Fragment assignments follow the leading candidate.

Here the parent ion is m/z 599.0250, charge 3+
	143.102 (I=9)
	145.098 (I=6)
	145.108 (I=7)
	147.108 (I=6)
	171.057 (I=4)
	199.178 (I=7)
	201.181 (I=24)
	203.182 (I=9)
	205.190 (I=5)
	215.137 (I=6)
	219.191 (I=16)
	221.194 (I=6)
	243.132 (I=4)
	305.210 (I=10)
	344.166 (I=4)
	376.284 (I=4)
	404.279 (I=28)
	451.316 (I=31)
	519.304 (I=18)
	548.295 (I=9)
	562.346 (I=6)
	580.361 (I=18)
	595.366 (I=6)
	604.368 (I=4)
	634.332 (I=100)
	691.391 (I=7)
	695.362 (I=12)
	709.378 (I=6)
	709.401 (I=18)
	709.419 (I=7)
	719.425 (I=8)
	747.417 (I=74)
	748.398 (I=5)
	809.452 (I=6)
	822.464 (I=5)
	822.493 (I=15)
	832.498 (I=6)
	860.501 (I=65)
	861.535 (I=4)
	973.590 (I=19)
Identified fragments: y1 +K[iTRAQ8plex] at 451.316, y2 +E at 580.361, y3 +E at 709.401, y4 +I at 822.493, b1 +[iTRAQ8plex]-V at 404.279, b2 +D at 519.304, b3 +D at 634.332, b4 +L at 747.417, b5 +L at 860.501, b6 +I at 973.590, y2-H2O at 562.346, y3-H2O at 691.391, a1 at 376.284, a4 at 719.425, int IE-CO at 215.137, int IE at 243.132, whole tag at 305.210
Sequences that fit:
1. [iTRAQ8plex]-VDDLLIIEEK[iTRAQ8plex], firm
Molecular formula: C67[13C]14H139N17[15N]2O25
Monoisotopic mass: 1794.0600 Da
Cleavages seen: 9 of 9
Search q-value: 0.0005
Source protein: Cytoplasmic dynein 1 heavy chain 1 (Dync1h1, Q9JHU4)
Position in protein: 845-854
Species: Mus musculus

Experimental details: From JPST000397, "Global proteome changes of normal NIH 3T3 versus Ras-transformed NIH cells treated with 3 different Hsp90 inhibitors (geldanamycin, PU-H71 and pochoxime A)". The material is from Mus musculus. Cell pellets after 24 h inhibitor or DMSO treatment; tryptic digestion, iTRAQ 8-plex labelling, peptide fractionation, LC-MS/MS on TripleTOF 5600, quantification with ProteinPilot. Sample details: material: cultured fibroblast cells; time: 24 h treatment; medium: DMEM with 10% fetal bovine serum; mixed in run: normal NIH-3T3 and Ras-transformed NIH-3T3 cells treated with vehicle (DMSO), geldanamycin, PU-H71 or pochoxime A. Protease: trypsin. These spectra were measured on TripleTOF 5600.